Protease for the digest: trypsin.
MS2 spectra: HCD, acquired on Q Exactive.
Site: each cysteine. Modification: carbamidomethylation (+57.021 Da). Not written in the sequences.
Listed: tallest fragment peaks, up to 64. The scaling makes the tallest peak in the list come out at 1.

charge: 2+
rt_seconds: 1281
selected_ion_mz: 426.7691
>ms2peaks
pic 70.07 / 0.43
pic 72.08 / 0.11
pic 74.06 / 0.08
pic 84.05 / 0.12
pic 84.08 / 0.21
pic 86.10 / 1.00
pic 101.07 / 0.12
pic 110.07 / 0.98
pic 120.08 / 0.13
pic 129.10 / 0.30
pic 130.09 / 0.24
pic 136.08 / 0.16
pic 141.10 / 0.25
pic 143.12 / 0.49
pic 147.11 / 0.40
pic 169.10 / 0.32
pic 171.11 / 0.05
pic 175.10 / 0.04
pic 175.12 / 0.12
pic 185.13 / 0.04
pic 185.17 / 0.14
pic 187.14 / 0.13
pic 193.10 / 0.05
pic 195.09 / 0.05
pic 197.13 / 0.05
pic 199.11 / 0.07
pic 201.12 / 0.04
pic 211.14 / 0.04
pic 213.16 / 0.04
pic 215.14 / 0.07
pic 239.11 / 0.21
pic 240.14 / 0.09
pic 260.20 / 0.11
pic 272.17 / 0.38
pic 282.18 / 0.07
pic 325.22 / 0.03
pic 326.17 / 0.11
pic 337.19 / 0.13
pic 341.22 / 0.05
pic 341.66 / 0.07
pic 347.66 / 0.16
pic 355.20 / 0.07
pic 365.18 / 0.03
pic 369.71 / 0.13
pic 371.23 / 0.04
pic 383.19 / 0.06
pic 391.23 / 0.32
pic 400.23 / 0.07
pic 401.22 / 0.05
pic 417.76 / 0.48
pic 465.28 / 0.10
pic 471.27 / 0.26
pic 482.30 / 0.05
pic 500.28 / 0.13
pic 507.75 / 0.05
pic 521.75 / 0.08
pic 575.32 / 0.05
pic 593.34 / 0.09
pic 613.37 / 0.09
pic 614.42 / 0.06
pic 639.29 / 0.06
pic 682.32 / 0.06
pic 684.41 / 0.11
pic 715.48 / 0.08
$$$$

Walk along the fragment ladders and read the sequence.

Precursor m/z = 426.7691, charge = 2+, neutral mass = 851.524 Da.

Starting from water plus a proton (19.018), the y series reads from the C-terminus:
y1 147.11: +128.09 = K
y2 260.20: +113.09 = L/I
y 614.42: +354.22 = a gap that this step does not resolve
y 715.48: +101.06 = T
MH+ exceeds the last y ion by 137.05, corresponding to H

From the N-terminus, the b series, with one proton (1.007) as its origin:
b2 239.11: +238.10 = a gap, perhaps H + T
b4 465.28: +226.17 = possibly L/I + L/I
b5 593.34: +128.06 = Q
Gap between the last b ion and the whole peptide (MH+, less water): 241.18 = a gap, perhaps K + L/I

Reading, N- to C-terminus: HT{226.17}QLK (unresolved stretches are given as masses). Read L as L or I.

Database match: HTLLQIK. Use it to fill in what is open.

LL accounts for the 226.17 gap (calc. 226.168).
Whole peptide: calculated 851.523 Da, measured 851.524.

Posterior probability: 99%
Fragment annotation: imm. T = 74.06, imm. Q-17 = 84.05, imm. K-17 = 84.08, imm. L/I = 86.10, imm. Q = 101.07, imm. H = 110.07, y1-18 = 129.10, y1-17 = 130.09, y1 = 147.11, b2 = 239.11, y2 = 260.20, y3-17 = 371.23, precursor-18^2 = 417.76, b4 = 465.28, b5-18 = 575.32, b5 = 593.34, y5 = 614.42, y6 = 715.48